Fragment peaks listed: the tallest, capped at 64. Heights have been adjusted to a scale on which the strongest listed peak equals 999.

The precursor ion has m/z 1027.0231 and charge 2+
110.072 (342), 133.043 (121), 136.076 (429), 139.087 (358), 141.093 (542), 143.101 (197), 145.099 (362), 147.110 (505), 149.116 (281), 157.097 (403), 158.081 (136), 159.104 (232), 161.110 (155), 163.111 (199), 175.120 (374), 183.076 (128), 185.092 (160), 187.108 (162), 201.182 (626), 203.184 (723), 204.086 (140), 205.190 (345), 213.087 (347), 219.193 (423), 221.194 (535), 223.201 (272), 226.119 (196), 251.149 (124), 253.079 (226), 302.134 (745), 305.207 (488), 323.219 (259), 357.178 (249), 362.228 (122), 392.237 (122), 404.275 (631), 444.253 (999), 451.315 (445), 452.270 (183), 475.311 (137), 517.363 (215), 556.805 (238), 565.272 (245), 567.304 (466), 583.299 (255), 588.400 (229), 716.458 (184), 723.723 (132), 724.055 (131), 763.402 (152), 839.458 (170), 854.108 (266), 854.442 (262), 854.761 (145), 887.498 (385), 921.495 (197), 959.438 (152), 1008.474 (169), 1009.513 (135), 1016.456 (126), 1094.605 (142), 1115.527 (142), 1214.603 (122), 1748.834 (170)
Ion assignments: 136.076 [imm(Y)], 451.315 [y1], 567.304 [b2], 839.458 [y5], 921.495 [y6-NH3], 959.438 [b6], 1016.456 [b7], 1094.605 [y8], 1115.527 [b8], 1214.603 [b9]
Putative peptide: (+304.21)-FDYGGDGVVGAEMK(+304.21) 0.90
Modifications: an iTRAQ 8-plex tag on the N-terminus and an iTRAQ 8-plex tag on K14; Calculated mass: 2052.0448 Da; Matched intensity: 13%; Bonds covered: 6 of 13; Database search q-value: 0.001; From protein: Integrin alpha 8 (C7M84_014185, A0A3R7QHL0); Residues: 390-403; Species: Penaeus vannamei; Order not shown by the fragments: F1-D2, Y3-D6, G10-M13

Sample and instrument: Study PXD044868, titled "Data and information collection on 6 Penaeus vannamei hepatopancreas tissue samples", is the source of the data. The sample analysed here came from Penaeus vannamei. Conditions of this sample: material: hepatopancreas; treatment: white spot syndrome virus infection; time: 12 h post infection. The peptides result from digestion with trypsin. Acquisition was done on Q Exactive HF.